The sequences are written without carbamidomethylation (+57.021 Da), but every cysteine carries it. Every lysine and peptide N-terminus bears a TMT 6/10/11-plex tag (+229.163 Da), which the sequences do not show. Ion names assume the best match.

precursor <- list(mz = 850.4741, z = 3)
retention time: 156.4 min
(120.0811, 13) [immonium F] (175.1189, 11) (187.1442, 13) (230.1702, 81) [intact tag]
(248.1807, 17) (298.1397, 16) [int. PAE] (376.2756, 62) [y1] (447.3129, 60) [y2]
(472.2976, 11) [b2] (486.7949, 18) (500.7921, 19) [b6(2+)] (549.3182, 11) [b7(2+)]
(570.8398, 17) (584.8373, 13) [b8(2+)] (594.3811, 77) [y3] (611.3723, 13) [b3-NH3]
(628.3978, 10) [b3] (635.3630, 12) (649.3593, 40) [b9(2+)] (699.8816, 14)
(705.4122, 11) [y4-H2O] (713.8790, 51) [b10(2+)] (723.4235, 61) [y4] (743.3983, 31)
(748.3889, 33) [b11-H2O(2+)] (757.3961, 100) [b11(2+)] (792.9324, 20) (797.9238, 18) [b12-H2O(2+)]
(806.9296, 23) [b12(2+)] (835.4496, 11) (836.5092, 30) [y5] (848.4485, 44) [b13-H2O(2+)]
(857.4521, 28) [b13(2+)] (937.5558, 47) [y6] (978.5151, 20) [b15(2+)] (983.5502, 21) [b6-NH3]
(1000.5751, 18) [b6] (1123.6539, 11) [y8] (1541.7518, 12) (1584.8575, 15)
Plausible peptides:
  LERPFQPAEESVTLEFAK	very strong
Mods: only the fixed ones | Formula: C111[13C]8H187N25[15N]2O34 | Intensity explained: 83% | From protein: RAB6-interacting golgin (GORAB, Q5T7V8) | Observed mass: 2548.400 Da | Order not fixed by the main ion series: L1-E2, P4-Q6

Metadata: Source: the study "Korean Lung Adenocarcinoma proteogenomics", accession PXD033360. Biological source: Homo sapiens. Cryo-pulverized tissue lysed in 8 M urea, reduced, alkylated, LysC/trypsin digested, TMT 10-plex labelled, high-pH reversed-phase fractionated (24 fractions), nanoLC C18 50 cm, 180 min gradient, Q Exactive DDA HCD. The sample: material: lung tissue; clinical group: never-smoker lung adenocarcinoma without EGFR or ALK alteration; extract: tryptic peptides, high-pH reversed-phase fraction, global proteome; fraction: 16. Digest: trypsin. Measured on Q Exactive (HCD).